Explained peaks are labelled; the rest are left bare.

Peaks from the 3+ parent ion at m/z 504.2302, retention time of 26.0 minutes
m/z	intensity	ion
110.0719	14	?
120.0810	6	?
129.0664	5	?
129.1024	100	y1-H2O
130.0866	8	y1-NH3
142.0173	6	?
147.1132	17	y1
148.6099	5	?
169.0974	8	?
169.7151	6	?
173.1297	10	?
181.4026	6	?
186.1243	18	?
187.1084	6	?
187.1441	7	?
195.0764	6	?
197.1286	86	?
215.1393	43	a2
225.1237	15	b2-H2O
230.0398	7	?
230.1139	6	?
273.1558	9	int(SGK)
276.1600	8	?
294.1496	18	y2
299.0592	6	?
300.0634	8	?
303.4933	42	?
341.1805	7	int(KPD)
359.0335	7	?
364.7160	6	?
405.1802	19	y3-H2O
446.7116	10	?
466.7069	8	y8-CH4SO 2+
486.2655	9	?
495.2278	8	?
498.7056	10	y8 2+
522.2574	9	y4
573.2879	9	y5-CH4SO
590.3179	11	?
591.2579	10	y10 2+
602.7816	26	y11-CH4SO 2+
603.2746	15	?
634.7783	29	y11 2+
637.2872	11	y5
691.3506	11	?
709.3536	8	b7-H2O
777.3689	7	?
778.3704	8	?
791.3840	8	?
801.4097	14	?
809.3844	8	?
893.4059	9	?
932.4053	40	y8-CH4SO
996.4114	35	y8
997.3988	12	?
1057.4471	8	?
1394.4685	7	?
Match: ELSGKPDM[+15.9949]DVEM[+15.9949]K, probability 0.99
Theoretical neutral mass: 1509.6691 Da; Mass error: -0.2 ppm; Backbone bonds with an ion: 7 of 12; Protein: Ubiquitin conjugation factor E4 B (Ube4B, Q9VK44); Location: 136-148; Observed mass: 1509.669 Da; Stretches of unproven order: E1-L2, G4-K5, P6-M8, V10-E11

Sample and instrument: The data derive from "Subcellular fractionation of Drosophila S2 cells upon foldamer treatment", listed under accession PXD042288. The analysed material came from Drosophila melanogaster. The study examines how synthetic foldamers that mimic double-stranded DNA affect the chromatin-bound proteome, with a focus on interference with the origin recognition complex. Drosophila cells were grown with 10 µM foldamer or without foldamer for 48 h, then separated into subcellular fractions for proteomic comparison. Cells were separated with a subcellular protein fractionation kit with an adapted MNase step, then digested by iST with SP3. Peptides were run on nanoLC C18 with a 50-min gradient and DDA on a Q Exactive HF or Orbitrap Exploris 480. The sample: material: cultured cells; medium: Schneider's Drosophila medium; time: 48 h. Protein cleavage by trypsin. The instrument was Q Exactive HF, and the fragmentation method was HCD.